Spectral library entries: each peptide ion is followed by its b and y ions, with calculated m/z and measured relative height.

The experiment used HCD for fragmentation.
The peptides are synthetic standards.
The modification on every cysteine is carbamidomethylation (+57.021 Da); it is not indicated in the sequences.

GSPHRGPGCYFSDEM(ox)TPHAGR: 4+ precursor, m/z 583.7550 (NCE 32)
145.0608 | 46.0 = b2; 175.1190 | 9.0 = y1; 220.6219 | 10.0 = y4²⁺; 232.1404 | 14.0 = y2; 269.1483 | 37.0 = y5²⁺;
303.1775 | 25.0 = y3; 319.6721 | 3.0 = y6²⁺; 345.1775 | 5.0 = b7²⁺; 373.6883 | 2.0 = b8²⁺; 379.1725 | 2.0 = b4;
393.1898 | 4.0 = y7²⁺; 421.8523 | 2.0 = y11³⁺; 440.2365 | 19.0 = y4; 453.7036 | 10.0 = b9²⁺; 457.7111 | 8.0 = y8²⁺;
515.2245 | 14.0 = y9²⁺; 535.2352 | 12.0 = b10²⁺; 537.2892 | 100.0 = y5; 558.7405 | 32.0 = y10²⁺; 608.7695 | 7.0 = b11²⁺;
632.2748 | 20.0 = y11²⁺; 638.3369 | 17.0 = y6; 651.9492 | 8.0 = y17³⁺; 652.2855 | 11.0 = b12²⁺; 677.2808 | 11.0 = b18³⁺;
697.6355 | 19.0 = y18³⁺; 709.7990 | 15.0 = b13²⁺; 713.8065 | 5.0 = y12²⁺; 729.9865 | 17.0 = y19³⁺; 746.3693 | 4.0 = b8;
774.3203 | 16.0 = b14²⁺; 785.3723 | 7.0 = y7; 847.8380 | 2.0 = b15²⁺; 906.3999 | 2.0 = b9; 914.4149 | 5.0 = y8;
977.4202 | 2.0 = y17²⁺; 1029.4418 | 3.0 = y9; 1069.4633 | 3.0 = b10; 1116.4739 | 6.0 = y10; 1263.5422 | 2.0 = y11

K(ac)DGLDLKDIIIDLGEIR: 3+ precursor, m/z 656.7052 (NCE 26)
286.1397 | 10.0 = b2; 288.2030 | 8.0 = y2; 408.2347 | 6.0 = y7²⁺; 464.2427 | 12.0 = b8²⁺; 474.2671 | 44.0 = y4;
520.7848 | 46.0 = b9²⁺; 577.3268 | 13.0 = b10²⁺; 587.3511 | 46.0 = y5; 691.3823 | 40.0 = b12²⁺; 702.3781 | 100.0 = y6;
815.4622 | 93.0 = y7; 841.9880 | 20.0 = y15²⁺; 899.5015 | 10.0 = y16²⁺; 927.4782 | 10.0 = b8; 928.5462 | 34.0 = y8;
1040.5623 | 57.0 = b9; 1153.6464 | 30.0 = b10

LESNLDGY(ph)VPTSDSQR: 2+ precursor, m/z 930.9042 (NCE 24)
175.1190 | 6.0 = y1; 243.1339 | 4.0 = b2; 390.2096 | 6.0 = y3; 444.2089 | 4.0 = b4; 557.2930 | 13.0 = b5;
592.2686 | 4.0 = y5; 672.3199 | 5.0 = b6; 790.3690 | 100.0 = y7; 809.8409 | 14.0 = y14²⁺; 889.4374 | 27.0 = y8;
972.3710 | 10.0 = b8; 1071.4395 | 31.0 = b9; 1132.4670 | 10.0 = y9; 1189.4885 | 24.0 = y10; 1304.5155 | 29.0 = y11;
1417.5995 | 3.0 = y12

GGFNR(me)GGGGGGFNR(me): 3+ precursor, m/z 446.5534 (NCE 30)
115.0502 | 16.0 = b2; 189.1346 | 14.0 = y1; 225.6266 | 4.0 = y3²⁺; 254.1373 | 3.0 = y4²⁺; 303.1775 | 22.0 = y2;
450.2459 | 13.0 = y3; 481.7494 | 12.0 = y10²⁺; 507.2674 | 19.0 = y4; 538.7709 | 100.0 = y11²⁺; 564.2889 | 19.0 = y5;
603.2997 | 6.0 = b6; 612.3051 | 49.0 = y12²⁺; 621.3104 | 12.0 = y6; 660.3212 | 11.0 = b7; 678.3318 | 10.0 = y7;
717.3427 | 6.0 = b8; 774.3641 | 4.0 = b9; 792.3748 | 8.0 = y9

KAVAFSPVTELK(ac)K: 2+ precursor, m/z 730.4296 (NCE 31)
147.1128 | 37.0 = y1; 200.1394 | 20.0 = b2; 299.2078 | 37.0 = b3; 317.2183 | 56.0 = y2; 370.2449 | 39.0 = b4;
430.3024 | 29.0 = y3; 517.3133 | 32.0 = b5; 559.3450 | 7.0 = y4; 604.3453 | 32.0 = b6; 660.3926 | 30.0 = y5;
800.4665 | 11.0 = b8; 856.5139 | 100.0 = y7; 901.5142 | 5.0 = b9; 943.5459 | 87.0 = y8; 1030.5568 | 22.0 = b10;
1090.6143 | 82.0 = y9; 1143.6409 | 29.0 = b11; 1161.6514 | 90.0 = y10; 1260.7198 | 54.0 = y11; 1331.7570 | 39.0 = y12

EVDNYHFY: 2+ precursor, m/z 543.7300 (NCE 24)
182.0812 | 21.0 = y1; 229.1183 | 18.0 = b2; 329.1496 | 13.0 = y2; 344.1452 | 1.0 = b3; 372.1610 | 3.0 = y5²⁺;
429.6745 | 24.0 = y6²⁺; 466.2085 | 34.0 = y3; 479.2087 | 4.0 = y7²⁺; 629.2719 | 48.0 = y4; 743.3148 | 32.0 = y5;
758.3104 | 3.0 = b6; 858.3417 | 100.0 = y6; 905.3788 | 2.0 = b7; 957.4101 | 3.0 = y7

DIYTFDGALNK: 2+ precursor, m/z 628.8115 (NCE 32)
147.1128 | 14.0 = y1; 229.1183 | 67.0 = b2; 261.1557 | 37.0 = y2; 374.2398 | 27.0 = y3; 382.7005 | 5.0 = y7²⁺;
392.1816 | 12.0 = b3; 445.2769 | 8.0 = y4; 493.2293 | 5.0 = b4; 502.2984 | 49.0 = y5; 514.7560 | 4.0 = y9²⁺;
617.3253 | 49.0 = y6; 764.3937 | 93.0 = y7; 865.4414 | 100.0 = y8; 1028.5048 | 88.0 = y9

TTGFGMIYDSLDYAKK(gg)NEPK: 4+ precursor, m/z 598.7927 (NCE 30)
147.1128 | 3.0 = y1; 203.1026 | 8.0 = b2; 244.1656 | 22.0 = y2; 310.1785 | 1.0 = y7³⁺; 464.2140 | 7.0 = b5;
464.7642 | 2.0 = y7²⁺; 487.2511 | 4.0 = y4; 546.2958 | 11.0 = y8²⁺; 562.2774 | 5.0 = y13³⁺; 595.2545 | 16.0 = b6;
603.8093 | 20.0 = y9²⁺; 660.3513 | 18.0 = y10²⁺; 703.8674 | 58.0 = y11²⁺; 708.3385 | 10.0 = b7; 761.3808 | 88.0 = y12²⁺;
842.9125 | 100.0 = y13²⁺; 857.4839 | 6.0 = y6; 899.4545 | 19.0 = y14²⁺; 928.5211 | 8.0 = y7; 964.9747 | 3.0 = y15²⁺;
993.4855 | 12.0 = y16²⁺; 1091.5844 | 7.0 = y8; 1206.6113 | 4.0 = y9

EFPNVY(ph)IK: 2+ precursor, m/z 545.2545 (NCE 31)
147.1128 | 6.0 = y1; 260.1969 | 3.0 = y2; 277.1183 | 6.0 = b2; 407.1989 | 100.0 = y6²⁺; 480.7332 | 2.0 = y7²⁺;
503.2265 | 23.0 = y3; 602.2949 | 18.0 = y4; 716.3379 | 25.0 = y5; 813.3906 | 59.0 = y6

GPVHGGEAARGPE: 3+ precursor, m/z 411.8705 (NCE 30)
155.0815 | 24.0 = b2; 196.1080 | 8.0 = b4²⁺; 224.6188 | 8.0 = b5²⁺; 245.1132 | 15.0 = y2; 253.1295 | 2.0 = b6²⁺;
300.6586 | 8.0 = y6²⁺; 302.1347 | 11.0 = y3; 317.6508 | 11.0 = b7²⁺; 353.1694 | 4.0 = b8²⁺; 391.2088 | 9.0 = b4;
448.2303 | 10.0 = b5; 458.2358 | 35.0 = y4; 466.7385 | 23.0 = b10²⁺; 490.7309 | 37.0 = y10²⁺; 495.2492 | 45.0 = b11²⁺;
529.2729 | 100.0 = y5; 540.2651 | 14.0 = y11²⁺; 588.7914 | 4.0 = y12²⁺; 600.3100 | 74.0 = y6; 634.2944 | 28.0 = b7;
705.3315 | 9.0 = b8; 729.3526 | 6.0 = y7; 786.3741 | 10.0 = y8; 843.3955 | 46.0 = y9